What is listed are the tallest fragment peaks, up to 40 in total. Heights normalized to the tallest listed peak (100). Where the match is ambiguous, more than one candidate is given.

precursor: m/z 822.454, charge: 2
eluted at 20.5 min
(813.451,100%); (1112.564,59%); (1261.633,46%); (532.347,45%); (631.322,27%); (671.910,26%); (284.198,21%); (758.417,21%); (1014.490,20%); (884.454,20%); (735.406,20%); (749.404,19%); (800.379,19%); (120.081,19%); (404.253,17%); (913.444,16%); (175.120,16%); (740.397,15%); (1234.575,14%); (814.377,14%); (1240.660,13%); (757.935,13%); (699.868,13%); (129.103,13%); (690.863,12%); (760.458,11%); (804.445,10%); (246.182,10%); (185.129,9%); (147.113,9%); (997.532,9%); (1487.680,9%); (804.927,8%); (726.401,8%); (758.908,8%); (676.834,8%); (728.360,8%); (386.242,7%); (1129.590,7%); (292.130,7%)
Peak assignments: 129.103 = y1-H2O, 147.113 = y1, 246.182 = y2, 386.242 = y4-H2O, 404.253 = y4, 532.347 = y5, 671.910 = y12^2, 690.863 = b13-H2O^2, 699.868 = b13^2, 740.397 = b14-H2O^2, 749.404 = b14^2, 757.935 = y14^2, 760.458 = y7, 813.451 = prec-H2O^2, 884.454 = b8, 997.532 = b9, 1112.564 = b10, 1240.660 = b11
Peptide: EGDVLRVDLDKGTVK (0.99)
Modifications: none; Molecular formula: C70H122N20O25; Theoretical neutral mass: 1642.8890 Da; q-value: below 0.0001; Source protein: 3-isopropylmalate dehydratase small subunit (leuD, Q6M0Y2); Protein positions: 116-130; Species: Methanococcus maripaludis; Observed mass: 1642.893 Da

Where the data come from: The study's record names Nitratidesulfovibrio vulgaris str. Hildenborough and Methanococcus maripaludis S2. Conditions of this sample: material: whole cells; medium: CCMA medium, anaerobic, 37 °C; time: stationary phase. Proteins were cut into peptides with trypsin. The spectra come from Orbitrap Exploris 480, and fragmentation was by HCD.